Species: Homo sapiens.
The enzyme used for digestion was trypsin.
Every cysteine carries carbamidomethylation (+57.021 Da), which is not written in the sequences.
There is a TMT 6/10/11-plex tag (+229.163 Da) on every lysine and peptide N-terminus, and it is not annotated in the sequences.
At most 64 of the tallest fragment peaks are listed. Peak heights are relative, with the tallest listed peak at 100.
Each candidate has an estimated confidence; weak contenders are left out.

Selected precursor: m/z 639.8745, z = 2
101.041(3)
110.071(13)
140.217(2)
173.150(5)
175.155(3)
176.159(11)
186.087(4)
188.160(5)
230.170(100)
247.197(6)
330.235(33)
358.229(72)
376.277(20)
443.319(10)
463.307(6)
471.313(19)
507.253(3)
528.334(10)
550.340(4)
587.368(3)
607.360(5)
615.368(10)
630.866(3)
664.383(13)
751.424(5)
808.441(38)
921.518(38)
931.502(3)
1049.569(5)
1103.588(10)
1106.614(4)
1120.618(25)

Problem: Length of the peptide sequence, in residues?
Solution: Its length is 9 residues.

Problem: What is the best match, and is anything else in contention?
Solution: {"QIGSGGSSK": "99%"}

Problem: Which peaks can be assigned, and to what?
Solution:
376.28 → y1
463.31 → y2
550.34 → y3
607.36 → y4
664.38 → y5
751.42 → y6
808.44 → y7
921.52 → y8
358.23 → b1
471.31 → b2
528.33 → b3
615.37 → b4
330.24 → a1
443.32 → a2
587.37 → a4
630.87 → p-H2O 2+
230.17 → intact tag